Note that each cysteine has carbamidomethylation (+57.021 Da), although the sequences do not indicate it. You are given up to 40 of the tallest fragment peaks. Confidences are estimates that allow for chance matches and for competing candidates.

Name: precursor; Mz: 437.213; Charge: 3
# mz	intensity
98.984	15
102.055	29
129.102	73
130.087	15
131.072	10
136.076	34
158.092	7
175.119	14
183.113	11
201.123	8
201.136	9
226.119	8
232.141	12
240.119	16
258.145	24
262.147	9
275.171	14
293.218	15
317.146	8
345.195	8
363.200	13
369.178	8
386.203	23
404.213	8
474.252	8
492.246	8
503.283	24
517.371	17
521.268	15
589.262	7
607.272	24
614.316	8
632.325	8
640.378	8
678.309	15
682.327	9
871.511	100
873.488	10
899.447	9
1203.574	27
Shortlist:
  KAYEDAEVEQK (almost certain)
Modified residues: none | Elemental formula: C56H88N14O22 | Monoisotopic mass: 1308.6198 Da | Backbone bonds with an ion: 7 of 10 | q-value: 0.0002 | Measured neutral mass: 1308.617 Da | Residues the ladder does not order: K1-Y3, Q10-K11
Assigned peaks: y1-H2O+ = 129.102; Y immonium = 136.076; E immonium = 102.055; b5+ = 607.272; y2-NH3+ = 258.145; y4+ = 503.283; y3-H2O+ = 386.203; y1-NH3+ = 130.087; b6+ = 678.309; y2+ = 275.171; b3+ = 363.200; b2-NH3+ = 183.113; b3-H2O+ = 345.195; y5-H2O+ = 614.316; b4+ = 492.246; y3+ = 404.213; y5+ = 632.325; b5-H2O+ = 589.262

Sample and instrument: Recorded for this sample: organism: Physcomitrella patens. The protease here was trypsin. Note that the instrument was Q Exactive.